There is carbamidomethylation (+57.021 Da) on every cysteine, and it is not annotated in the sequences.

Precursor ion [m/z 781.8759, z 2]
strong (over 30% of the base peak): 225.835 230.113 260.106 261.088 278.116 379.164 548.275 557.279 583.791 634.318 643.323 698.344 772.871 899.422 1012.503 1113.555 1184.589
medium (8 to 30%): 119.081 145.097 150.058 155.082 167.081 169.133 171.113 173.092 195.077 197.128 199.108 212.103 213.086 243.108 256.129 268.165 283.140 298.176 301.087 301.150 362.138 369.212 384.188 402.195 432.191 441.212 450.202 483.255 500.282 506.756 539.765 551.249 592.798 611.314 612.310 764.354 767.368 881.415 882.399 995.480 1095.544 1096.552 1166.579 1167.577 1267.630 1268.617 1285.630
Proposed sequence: TPVANQSSNLTATQM (90%); or PTVANQSSNLTATQM (10%)
PTMs: none; Intensity explained: 72%; Cleavages seen: 12 of 14; From protein: AT-rich interactive domain-containing protein 2 (ARID2, Q68CP9); Location: 653-667; Species: Homo sapiens; Precursor neutral mass: 1561.737 Da
Fragment annotation (first sequence): 145.097: internal TA-CO | 150.058: y1 | 155.082: internal TA-H2O | 169.133: internal PV-CO | 171.113: a2 | 173.092: internal TA | 197.128: internal PV | 199.108: b2 | 212.103: internal TQ-H2O | 230.113: internal TQ | 243.108: internal NQ | 260.106: y2-H2O | 261.088: y2-NH3 | 268.165: internal PVA | 278.116: y2 | 283.140: internal ATQ-H2O | 298.176: b3 | 301.150: internal ATQ | 362.138: y3-NH3 | 369.212: b4 | 379.164: y3 | 402.195: internal SSNL | 432.191: y4-H2O | 450.202: y4 | 483.255: b5 | 551.249: y5 | 611.314: b6 | 698.344: b7 | 767.368: b8-H2O | 772.871: p-H2O^2 | 881.415: b9-H2O | 882.399: b9-NH3 | 899.422: b9 | 995.480: b10-NH3 | 1012.503: b10 | 1095.544: b11-H2O | 1096.552: b11-H2O+i | 1113.555: b11 | 1166.579: b12-H2O | 1167.577: b12-H2O+i | 1184.589: b12 | 1267.630: b13-H2O | 1268.617: b13-NH3 | 1285.630: b13

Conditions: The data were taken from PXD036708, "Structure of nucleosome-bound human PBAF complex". The sample derives from Homo sapiens. Sample details: strain: Expi293F; material: purified recombinant PBAF complex bound to acetylated nucleosome; treatment: DSS cross-linking with ADP-BeF3. Proteolytic enzyme: trypsin. The instrument in this experiment was Q Exactive; ions were fragmented by HCD.